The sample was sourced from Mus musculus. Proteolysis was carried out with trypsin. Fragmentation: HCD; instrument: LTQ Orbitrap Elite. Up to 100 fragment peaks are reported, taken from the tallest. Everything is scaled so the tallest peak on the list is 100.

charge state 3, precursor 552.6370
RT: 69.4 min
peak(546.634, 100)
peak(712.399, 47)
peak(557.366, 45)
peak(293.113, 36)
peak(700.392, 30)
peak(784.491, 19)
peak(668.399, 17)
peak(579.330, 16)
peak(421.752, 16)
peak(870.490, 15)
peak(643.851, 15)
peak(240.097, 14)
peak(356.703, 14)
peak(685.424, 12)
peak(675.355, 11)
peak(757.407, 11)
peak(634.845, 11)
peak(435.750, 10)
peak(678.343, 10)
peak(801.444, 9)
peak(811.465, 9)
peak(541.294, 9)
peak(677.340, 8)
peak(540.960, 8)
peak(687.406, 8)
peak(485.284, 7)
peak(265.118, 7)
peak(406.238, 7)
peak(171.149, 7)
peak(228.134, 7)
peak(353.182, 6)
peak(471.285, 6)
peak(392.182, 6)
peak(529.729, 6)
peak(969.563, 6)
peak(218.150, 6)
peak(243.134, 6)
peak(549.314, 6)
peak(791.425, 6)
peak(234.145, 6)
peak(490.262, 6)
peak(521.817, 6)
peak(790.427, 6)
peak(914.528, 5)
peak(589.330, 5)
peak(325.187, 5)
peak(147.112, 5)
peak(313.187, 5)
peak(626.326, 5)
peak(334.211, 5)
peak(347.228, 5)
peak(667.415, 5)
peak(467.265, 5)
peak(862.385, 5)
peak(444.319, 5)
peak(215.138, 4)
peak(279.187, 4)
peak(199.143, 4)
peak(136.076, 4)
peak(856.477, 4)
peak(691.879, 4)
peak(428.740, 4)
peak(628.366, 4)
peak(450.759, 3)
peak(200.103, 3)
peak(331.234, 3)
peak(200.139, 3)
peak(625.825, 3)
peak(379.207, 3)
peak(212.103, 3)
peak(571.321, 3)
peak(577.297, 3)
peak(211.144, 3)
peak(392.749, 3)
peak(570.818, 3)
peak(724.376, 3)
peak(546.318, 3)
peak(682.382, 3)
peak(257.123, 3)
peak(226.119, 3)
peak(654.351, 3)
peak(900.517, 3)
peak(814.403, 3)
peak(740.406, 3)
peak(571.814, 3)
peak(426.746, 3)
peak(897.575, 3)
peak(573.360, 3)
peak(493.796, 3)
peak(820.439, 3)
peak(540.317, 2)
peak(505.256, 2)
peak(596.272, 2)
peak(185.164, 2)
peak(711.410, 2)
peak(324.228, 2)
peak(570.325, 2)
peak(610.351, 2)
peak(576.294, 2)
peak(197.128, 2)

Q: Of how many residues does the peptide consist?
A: It contains 14 residues.

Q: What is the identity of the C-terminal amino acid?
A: K = lysine.

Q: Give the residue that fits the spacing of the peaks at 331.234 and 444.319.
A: Observed difference: 113.085. Matching residue: leucine or isoleucine (L/I). Residue mass: 113.084.

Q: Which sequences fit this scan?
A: QQLEDKLNNELLAK (99%)

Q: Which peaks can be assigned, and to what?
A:
* 147.112 = y1+
* 200.139 = y2-H2O+
* 218.150 = y2+
* 240.097 = b2-NH3+
* 257.123 = b2+
* 331.234 = y3+
* 353.182 = b3-NH3+
* 444.319 = y4+
* 467.265 = y12+++
* 521.817 = y9++
* 546.634 = p-H2O+++
* 570.325 = y10-H2O++
* 570.818 = y10-NH3++
* 571.321 = y10-NH3++ 13C
* 573.360 = y5+
* 579.330 = y10++
* 596.272 = b5-H2O+
* 634.845 = y11-H2O++
* 643.851 = y11++
* 687.406 = y6+
* 691.879 = y12-NH3++
* 700.392 = y12++
* 801.444 = y7+
* 914.528 = y8+